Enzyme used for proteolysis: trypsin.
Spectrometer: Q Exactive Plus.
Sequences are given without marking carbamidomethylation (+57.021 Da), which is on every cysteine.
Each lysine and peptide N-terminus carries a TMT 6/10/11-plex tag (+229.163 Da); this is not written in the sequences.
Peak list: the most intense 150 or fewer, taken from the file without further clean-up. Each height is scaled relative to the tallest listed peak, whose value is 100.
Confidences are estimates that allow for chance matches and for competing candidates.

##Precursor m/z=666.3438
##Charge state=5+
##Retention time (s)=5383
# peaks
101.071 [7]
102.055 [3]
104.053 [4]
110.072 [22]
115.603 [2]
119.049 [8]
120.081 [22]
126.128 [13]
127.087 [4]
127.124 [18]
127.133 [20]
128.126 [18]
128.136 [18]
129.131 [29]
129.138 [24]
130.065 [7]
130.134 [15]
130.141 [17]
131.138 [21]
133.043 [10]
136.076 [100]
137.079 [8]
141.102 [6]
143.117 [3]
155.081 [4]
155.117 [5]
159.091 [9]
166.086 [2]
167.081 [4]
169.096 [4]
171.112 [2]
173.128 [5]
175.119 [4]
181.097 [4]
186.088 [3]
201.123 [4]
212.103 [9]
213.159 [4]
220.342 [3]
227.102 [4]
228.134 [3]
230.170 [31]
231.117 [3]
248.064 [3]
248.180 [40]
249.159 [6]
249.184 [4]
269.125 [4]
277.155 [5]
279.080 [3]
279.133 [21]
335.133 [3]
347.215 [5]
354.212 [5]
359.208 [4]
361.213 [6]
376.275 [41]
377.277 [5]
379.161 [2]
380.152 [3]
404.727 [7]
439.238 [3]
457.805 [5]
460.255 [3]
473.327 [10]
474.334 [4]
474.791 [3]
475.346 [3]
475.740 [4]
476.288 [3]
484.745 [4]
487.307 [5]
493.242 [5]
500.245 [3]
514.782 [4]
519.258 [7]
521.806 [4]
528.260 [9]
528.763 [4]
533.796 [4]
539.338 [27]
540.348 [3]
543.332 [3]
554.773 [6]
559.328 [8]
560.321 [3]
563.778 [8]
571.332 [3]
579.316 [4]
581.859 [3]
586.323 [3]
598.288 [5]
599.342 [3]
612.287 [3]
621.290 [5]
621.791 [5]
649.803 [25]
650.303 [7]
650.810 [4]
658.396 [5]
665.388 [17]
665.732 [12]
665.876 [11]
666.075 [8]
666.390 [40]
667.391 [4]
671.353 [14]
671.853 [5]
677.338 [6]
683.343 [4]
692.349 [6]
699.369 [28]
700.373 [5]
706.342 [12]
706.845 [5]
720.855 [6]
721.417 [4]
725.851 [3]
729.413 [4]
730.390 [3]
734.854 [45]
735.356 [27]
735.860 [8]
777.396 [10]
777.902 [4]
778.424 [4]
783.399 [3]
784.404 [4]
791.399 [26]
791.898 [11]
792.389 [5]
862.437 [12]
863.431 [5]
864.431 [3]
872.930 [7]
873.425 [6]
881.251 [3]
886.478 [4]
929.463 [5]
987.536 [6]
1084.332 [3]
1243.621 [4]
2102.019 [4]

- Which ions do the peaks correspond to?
  376.275 y1 | 539.338 y2 | 699.369 y3 | 862.437 y4 | 1243.621 y8 | 487.307 b3 | 721.417 b5 | 361.213 b5^2+ | 404.727 b6^2+ | 484.745 b7^2+ | 528.260 b8^2+ | 563.778 b9^2+ | 621.290 b10^2+ | 649.803 b11^2+ | 706.342 b12^2+ | 734.854 b13^2+ | 791.399 b14^2+ | 872.930 b15^2+ | 929.463 b16^2+ | 475.740 b7-H2O^2+ | 519.258 b8-H2O^2+ | 554.773 b9-H2O^2+ | 612.287 b10-H2O^2+ | 725.851 b13-H2O^2+ | 127.087 internal GP-CO | 143.117 internal LG-CO | 155.081 internal GP | 171.112 internal LG | 186.088 internal QG | 212.103 internal PN | 213.159 internal LV | 228.134 internal VQ | 249.159 internal LY-CO | 269.125 internal GPN | 277.155 internal LY | 101.071 imm Q | 110.072 imm H | 133.043 imm C(cam) | 136.076 imm Y | 230.170 intact tag | 126.128 tag reporter | 127.124 tag reporter | 127.133 tag reporter | 128.126 tag reporter | 128.136 tag reporter | 129.131 tag reporter | 129.138 tag reporter | 130.134 tag reporter | 130.141 tag reporter | 131.138 tag reporter | 137.079 imm Y M+1 | 377.277 y1 M+1 | 528.763 b8^2+ M+1 | 621.791 b10^2+ M+1 | 650.303 b11^2+ M+1 | 650.810 b11^2+ M+2 | 700.373 y3 M+1 | 706.845 b12^2+ M+1 | 735.356 b13^2+ M+1 | 735.860 b13^2+ M+2 | 791.898 b14^2+ M+1 | 873.425 b15^2+ M+1

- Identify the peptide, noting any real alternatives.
  SLGPHSCSAN[+0.9840]GLGLYLVQGPNLYCYK
Assignment confidence: high, 99%
Next best: none

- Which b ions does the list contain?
  b3, b5, b6, b7, b8, b9, b10, b11, b12, b13, b14, b15 and b16.

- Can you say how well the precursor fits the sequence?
  Expected m/z 666.3439; deviation -0.2 ppm.